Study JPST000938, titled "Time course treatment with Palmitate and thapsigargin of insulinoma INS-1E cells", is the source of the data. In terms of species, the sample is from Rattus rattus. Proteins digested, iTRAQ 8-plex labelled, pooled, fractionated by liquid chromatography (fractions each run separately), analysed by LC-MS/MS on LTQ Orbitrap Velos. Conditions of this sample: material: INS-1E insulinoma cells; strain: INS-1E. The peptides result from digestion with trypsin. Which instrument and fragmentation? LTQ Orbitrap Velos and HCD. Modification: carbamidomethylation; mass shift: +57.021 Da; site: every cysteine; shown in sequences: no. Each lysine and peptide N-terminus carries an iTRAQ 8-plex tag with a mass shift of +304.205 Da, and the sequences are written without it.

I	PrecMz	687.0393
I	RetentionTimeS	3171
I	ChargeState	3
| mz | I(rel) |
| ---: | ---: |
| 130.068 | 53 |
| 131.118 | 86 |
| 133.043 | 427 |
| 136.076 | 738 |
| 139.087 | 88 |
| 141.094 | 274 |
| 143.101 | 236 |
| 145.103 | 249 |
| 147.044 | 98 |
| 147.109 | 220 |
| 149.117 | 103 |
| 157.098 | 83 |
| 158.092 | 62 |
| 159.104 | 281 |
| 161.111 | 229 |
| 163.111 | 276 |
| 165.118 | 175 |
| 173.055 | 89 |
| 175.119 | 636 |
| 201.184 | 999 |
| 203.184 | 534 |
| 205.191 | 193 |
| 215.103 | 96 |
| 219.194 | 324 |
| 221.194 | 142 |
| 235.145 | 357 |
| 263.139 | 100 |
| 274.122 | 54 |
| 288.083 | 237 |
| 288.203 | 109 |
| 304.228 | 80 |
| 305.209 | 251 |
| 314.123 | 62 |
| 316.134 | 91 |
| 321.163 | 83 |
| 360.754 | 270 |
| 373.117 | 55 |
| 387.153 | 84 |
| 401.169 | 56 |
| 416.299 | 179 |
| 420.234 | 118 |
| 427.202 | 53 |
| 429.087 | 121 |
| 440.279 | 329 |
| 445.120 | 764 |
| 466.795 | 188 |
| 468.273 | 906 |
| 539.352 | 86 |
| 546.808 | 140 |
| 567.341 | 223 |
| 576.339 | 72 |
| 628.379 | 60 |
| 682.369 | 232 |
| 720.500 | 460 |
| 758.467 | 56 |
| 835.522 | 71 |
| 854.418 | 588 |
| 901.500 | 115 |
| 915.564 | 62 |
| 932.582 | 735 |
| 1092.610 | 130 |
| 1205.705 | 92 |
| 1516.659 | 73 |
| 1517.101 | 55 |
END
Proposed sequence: YVDGDLCPDKIR, probability 99%
Modified residues: only the fixed ones | Share of listed intensity explained: 52% | Backbone bonds with an ion: 10 of 11 | Order not shown by the fragments: G4-D5
Ions assigned: 175.119 y1, 288.203 y2, 720.500 y3, 360.754 y3^2, 835.522 y4, 932.582 y5, 466.795 y5^2, 1092.610 y6, 546.808 y6^2, 1205.705 y7, 468.273 b1, 567.341 b2, 682.369 b3, 854.418 b5, 158.092 y1-17, 915.564 y5-17, 440.279 a1, 539.352 a2, 173.055 int DG, 215.103 int VD, 274.122 int LC, 288.083 int DGD, 373.117 int CPD, 387.153 int VDGD, 401.169 int DGDL, 758.467 int PDKI, 133.043 imm. C(cam), 136.076 imm. Y, 305.209 tag ion